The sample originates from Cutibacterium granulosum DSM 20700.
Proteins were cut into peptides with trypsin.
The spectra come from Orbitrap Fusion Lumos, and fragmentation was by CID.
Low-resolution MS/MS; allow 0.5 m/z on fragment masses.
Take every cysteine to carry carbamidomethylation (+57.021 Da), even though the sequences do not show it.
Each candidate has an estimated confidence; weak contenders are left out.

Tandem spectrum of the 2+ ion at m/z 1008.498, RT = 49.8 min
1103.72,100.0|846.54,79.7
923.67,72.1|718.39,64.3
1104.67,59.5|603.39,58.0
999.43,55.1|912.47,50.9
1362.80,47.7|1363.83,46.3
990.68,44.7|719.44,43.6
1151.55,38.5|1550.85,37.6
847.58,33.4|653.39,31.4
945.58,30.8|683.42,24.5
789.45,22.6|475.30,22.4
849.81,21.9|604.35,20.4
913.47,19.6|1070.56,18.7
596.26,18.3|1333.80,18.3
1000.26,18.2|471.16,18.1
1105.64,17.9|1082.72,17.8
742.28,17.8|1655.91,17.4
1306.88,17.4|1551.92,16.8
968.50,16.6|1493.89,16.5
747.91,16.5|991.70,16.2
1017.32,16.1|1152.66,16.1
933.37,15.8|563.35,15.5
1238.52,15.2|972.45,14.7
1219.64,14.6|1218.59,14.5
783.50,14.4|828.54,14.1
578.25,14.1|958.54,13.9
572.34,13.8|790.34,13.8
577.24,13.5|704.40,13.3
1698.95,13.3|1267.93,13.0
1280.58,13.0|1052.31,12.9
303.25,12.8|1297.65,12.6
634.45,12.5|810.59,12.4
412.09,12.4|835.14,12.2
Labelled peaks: 475.30 is y(4), 603.39 is y(5), 718.39 is y(6), 789.45 is y(7), 846.54 is y(8), 945.58 is y(9), 1103.72 is y(11), 1218.59 is y(12), 1362.80 is y(14), 1493.89 is y(15), 1550.85 is y(16), 653.39 is b(6), 912.47 is b(9), 1070.56 is b(11), 1297.65 is b(14), 828.54 is y(8)-H2O, 1151.55 is b(12)-H2O, 999.43 is parent-H2O++, 604.35 is y(5) M+1, 790.34 is y(7) M+1, 847.58 is y(8) M+1, 913.47 is b(9) M+1, 1104.67 is y(11) M+1, 1152.66 is b(12)-H2O M+1, 1363.83 is y(14) M+1, 1551.92 is y(16) M+1
Assignment: AVFFGMGSDGTVGAN[Deamidated]KNTIK selected as M+1
Confidence: 0.50
Other contenders: AVFFGMGSDGTVGANKN[Deamidated]TIK selected as M+1, probability 0.35